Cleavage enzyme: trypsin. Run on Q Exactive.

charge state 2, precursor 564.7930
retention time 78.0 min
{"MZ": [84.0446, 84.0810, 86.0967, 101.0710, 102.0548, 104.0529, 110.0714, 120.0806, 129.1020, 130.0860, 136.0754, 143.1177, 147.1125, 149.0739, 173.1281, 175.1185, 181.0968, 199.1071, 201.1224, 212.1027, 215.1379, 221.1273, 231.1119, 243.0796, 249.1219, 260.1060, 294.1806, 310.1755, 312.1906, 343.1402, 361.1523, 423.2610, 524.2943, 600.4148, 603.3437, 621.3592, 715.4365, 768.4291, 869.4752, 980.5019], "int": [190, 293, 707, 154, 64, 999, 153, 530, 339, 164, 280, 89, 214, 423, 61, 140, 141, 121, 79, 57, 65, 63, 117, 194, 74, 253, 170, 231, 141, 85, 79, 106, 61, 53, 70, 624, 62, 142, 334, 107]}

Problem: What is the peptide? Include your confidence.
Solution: MQTFPTLYK (confidence 99%)

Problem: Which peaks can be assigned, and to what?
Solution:
84.04,immonium Q-NH3
84.08,immonium K-NH3
86.10,immonium L/I
101.07,immonium Q
104.05,immonium M
120.08,immonium F
129.10,y1-H2O
130.09,y1-NH3
136.08,immonium Y
147.11,y1
181.10,int. PT-H2O
199.11,int. PT
215.14,int. TL
221.13,int. TF-CO
231.11,int. TF-H2O
243.08,b2-NH3
249.12,int. TF
260.11,b2
294.18,int. PTL-H2O
310.18,y2
312.19,int. PTL
343.14,b3-H2O
361.15,b3
423.26,y3
603.34,y5-H2O
621.36,y5
768.43,y6
869.48,y7
980.50,y8-NH3

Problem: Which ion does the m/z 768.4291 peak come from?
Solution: Assignment for m/z 768.4291: y6, i.e. the last 6 residues (FPTLYK), charge 1+.

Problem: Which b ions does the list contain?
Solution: b2 and b3.

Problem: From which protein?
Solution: SLC25A2_15 (MEDL_43792, A0A8S3TBP2), residues 66 to 74.

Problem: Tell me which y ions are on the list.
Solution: y1, y2, y3, y5, y6 and y7.